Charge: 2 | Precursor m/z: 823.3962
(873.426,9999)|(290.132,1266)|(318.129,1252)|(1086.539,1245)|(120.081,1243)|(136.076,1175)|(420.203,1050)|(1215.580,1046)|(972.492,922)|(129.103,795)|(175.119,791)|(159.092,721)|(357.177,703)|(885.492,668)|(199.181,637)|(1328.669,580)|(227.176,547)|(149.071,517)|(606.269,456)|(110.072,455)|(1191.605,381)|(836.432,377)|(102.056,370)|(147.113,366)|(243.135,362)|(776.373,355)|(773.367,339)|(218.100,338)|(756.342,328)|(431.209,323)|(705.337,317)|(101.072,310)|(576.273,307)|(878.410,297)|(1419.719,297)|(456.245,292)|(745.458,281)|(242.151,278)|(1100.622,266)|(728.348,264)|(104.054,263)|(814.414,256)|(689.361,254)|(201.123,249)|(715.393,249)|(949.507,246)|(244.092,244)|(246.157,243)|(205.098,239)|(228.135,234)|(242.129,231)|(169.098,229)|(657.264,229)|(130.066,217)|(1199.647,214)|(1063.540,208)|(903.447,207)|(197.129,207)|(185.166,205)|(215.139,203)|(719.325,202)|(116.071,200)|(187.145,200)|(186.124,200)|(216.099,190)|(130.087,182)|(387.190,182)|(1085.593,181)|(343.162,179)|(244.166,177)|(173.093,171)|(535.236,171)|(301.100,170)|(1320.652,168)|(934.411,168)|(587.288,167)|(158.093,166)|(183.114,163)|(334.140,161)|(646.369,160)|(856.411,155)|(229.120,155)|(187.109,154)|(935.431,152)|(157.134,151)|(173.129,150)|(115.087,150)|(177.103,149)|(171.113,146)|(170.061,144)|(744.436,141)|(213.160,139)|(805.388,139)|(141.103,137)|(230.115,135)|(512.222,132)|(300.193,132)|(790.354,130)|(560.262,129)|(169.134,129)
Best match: WMLENVPAVADAC[Propionamide]R, leaning
Interpreted peaks: 873.426 (y8) | 290.132 (a2) | 318.129 (b2) | 1086.539 (y10) | 420.203 (y3) | 1215.580 (y11) | 972.492 (y9) | 175.119 (y1) | 159.092 (immonium W) | 357.177 (internal LEN) | 1328.669 (y12) | 606.269 (y5) | 102.056 (immonium E) | 243.135 (internal LE) | 776.373 (y7) | 773.367 (b6) | 756.342 (b6-NH3) | 431.209 (b3) | 705.337 (y6) | 456.245 (internal LENV) | 242.151 (internal AVA) | 104.054 (immonium M) | 244.092 (internal EN) | 169.098 (internal PA) | 197.129 (internal VP) | 215.139 (internal LE-CO) | 216.099 (internal EN-CO) | 343.162 (internal ENV) | 535.236 (y4) | 158.093 (y1-NH3) | 171.113 (internal AV) | 141.103 (internal PA-CO) | 560.262 (b4) | 169.134 (internal VP-CO)

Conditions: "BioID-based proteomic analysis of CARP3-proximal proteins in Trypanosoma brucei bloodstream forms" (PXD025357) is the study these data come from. Derived from Trypanosoma brucei. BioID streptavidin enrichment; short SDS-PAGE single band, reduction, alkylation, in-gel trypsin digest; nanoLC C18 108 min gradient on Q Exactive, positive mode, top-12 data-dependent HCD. Experimental condition: material: cells; time: bloodstream form. The protease here was trypsin. Acquired on Q Exactive. Fragment m/z values are singly charged equivalents where a charge could be assigned, and as recorded otherwise.